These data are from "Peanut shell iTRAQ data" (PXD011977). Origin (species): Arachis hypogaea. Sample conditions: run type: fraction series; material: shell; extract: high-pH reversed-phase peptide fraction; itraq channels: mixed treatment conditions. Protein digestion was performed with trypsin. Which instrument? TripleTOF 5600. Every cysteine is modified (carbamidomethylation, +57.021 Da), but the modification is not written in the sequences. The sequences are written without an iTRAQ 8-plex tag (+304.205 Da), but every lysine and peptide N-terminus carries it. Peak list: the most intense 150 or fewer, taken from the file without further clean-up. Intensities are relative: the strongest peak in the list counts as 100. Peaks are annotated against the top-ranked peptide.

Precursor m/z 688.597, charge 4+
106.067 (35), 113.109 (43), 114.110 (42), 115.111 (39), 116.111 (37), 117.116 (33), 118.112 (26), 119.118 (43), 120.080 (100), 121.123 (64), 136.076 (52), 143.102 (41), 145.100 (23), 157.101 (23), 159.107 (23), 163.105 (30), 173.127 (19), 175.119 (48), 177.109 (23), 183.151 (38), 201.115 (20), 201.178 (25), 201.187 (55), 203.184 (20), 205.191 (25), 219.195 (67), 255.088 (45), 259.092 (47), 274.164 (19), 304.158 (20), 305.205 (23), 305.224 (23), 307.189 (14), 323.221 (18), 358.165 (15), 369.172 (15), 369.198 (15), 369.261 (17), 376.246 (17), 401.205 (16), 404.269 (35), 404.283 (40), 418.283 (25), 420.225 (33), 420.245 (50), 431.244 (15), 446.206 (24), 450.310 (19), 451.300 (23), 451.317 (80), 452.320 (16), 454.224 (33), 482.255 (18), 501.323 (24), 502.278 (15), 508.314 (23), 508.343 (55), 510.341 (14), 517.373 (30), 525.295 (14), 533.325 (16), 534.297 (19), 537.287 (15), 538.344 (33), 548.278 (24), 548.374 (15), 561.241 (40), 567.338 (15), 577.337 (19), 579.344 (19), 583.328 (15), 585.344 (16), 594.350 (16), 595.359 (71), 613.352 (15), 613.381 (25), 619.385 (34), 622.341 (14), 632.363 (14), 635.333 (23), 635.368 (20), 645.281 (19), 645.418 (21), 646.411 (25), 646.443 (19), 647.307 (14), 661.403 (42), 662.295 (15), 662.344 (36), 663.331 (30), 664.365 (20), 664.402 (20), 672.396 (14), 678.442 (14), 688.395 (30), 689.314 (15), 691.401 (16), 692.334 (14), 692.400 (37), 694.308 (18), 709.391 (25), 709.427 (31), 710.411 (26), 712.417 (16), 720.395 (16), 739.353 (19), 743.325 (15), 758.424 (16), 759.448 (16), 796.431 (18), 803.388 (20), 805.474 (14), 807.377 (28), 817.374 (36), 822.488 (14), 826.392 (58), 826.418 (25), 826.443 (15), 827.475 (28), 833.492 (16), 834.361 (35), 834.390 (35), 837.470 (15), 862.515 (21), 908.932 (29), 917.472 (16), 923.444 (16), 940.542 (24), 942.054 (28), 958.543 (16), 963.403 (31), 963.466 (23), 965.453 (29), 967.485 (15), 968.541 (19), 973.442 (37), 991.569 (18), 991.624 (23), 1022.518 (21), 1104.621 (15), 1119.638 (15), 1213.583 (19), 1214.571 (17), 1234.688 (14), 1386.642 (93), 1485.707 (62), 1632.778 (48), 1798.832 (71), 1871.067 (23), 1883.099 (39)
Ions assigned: 451.32 is y1 +K, 508.34 is y2 +G, 709.43 is y4 +NS, 822.49 is y5 +L, 420.25 is b1 +D, 663.33 is b3 +GW, 826.39 is b4 +Y, 923.44 is b5 +P, 1214.57 is b8 +PGH, 1386.64 is b10 +GD, 1485.71 is b11 +V, 1632.78 is b12 +F, 908.93 is b14^2 +PS, 691.40 is y4-H2O, 692.40 is y4-NH3, 805.47 is y5-NH3, 1798.83 is b14-H2O, 635.33 is a3, 561.24 is internal PPGHGD, 136.08 is imm. Y, 113.11 is reporter, 114.11 is reporter, 115.11 is reporter, 116.11 is reporter, 117.12 is reporter, 118.11 is reporter, 119.12 is reporter, 452.32 is y1 M+1
Call: DGWYPPGHGDVFPSLLNSGK
Probability correct: 99%
Mods: only the fixed ones
Molecular formula: C113[13C]14H187N31[15N]2O35
Matched intensity: 27%
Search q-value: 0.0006
Observed mass: 2750.359 Da